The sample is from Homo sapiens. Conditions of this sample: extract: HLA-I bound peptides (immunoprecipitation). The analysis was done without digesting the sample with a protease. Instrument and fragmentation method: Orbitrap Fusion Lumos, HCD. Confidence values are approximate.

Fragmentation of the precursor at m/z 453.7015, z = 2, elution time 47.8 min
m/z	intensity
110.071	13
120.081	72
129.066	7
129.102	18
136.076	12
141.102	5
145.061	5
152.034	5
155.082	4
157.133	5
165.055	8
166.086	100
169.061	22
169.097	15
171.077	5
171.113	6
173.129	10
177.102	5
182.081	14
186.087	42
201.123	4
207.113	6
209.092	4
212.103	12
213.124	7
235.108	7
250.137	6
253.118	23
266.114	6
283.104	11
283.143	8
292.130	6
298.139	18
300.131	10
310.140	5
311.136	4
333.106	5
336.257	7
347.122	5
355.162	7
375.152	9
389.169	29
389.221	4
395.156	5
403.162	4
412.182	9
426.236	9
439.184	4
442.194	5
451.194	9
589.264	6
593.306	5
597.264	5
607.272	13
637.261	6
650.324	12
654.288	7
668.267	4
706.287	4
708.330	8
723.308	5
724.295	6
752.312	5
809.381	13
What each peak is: 166.086 is y1+ | 253.118 is y2+ | 310.140 is y3+ | 439.184 is y4+ | 607.272 is y6+ | 186.087 is b2+ | 300.131 is b3+ | 597.264 is b6+ | 654.288 is b7+ | 235.108 is y2-H2O+ | 292.130 is y3-H2O+ | 589.264 is y6-H2O+ | 169.061 is b2-NH3+ | 283.104 is b3-NH3+ | 451.194 is b5-NH3+ | 637.261 is b7-NH3+ | 723.308 is b8-H2O+ | 724.295 is b8-NH3+ | 141.102 is internal-PA-CO | 145.061 is internal-GS | 169.097 is internal-PA | 212.103 is internal-NP | 298.139 is internal-PAE | 355.162 is internal-PAEG | 412.182 is internal-NPAE | 442.194 is internal-PAEGS | 120.081 is immonium F
Best match: GQNPAEGSF
Est. probability: 0.99
Formula: C38H55N11O15 | Monoisotopic mass: 905.3879 Da | Explained intensity: 60% | Bond coverage: 6 of 8 | Protein match: E3 ubiquitin-protein ligase RNF6 (RNF6, Q9Y252) | Position in protein: 221-229 | Protein's organism: Homo sapiens | Precursor neutral mass: 905.388 Da